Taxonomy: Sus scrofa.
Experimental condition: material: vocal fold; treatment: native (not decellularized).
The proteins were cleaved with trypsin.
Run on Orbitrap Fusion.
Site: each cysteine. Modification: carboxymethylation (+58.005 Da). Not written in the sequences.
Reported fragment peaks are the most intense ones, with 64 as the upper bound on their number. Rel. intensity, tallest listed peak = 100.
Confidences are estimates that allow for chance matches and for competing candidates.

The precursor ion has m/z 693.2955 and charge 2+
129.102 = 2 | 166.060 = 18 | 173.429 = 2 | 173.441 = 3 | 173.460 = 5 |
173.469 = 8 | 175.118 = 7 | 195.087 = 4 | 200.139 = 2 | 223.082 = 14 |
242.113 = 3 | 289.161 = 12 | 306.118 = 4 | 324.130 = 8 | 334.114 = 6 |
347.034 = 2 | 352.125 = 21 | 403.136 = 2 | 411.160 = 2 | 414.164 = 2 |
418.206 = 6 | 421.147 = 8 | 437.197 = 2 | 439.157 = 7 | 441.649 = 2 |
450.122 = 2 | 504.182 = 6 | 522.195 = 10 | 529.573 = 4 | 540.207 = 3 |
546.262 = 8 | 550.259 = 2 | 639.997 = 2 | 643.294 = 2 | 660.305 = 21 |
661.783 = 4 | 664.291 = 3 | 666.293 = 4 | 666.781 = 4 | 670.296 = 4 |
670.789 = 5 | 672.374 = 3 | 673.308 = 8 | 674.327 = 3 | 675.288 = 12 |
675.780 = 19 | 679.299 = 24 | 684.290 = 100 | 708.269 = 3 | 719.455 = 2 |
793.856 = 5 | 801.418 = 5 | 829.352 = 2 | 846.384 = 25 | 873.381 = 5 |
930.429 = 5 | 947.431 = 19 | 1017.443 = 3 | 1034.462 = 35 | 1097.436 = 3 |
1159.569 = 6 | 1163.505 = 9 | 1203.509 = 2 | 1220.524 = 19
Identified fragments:
175.118	y1
289.161	y2
418.206	y3
546.262	y4
660.305	y5
846.384	y6
947.431	y7
1034.462	y8
1163.505	y9
1220.524	y10
166.060	b1
223.082	b2
352.125	b3
439.157	b4
540.207	b5
1097.436	b9
829.352	y6-17
1017.443	y8-17
1203.509	y10-17
334.114	b3-18
421.147	b4-18
522.195	b5-18
708.269	b6-18
195.087	a2
324.130	a3
411.160	a4
684.290	prec-18^2+
Top candidate: (fo)-HGESTWNQENR
Confidence: 90%
Modified residues: formylation on the N-terminus; Formula: C56H80N20O22; Calculated mass: 1384.5756 Da; Precursor mass error: +0.6 ppm; Explained intensity: 68%; Measured neutral mass: 1384.576 Da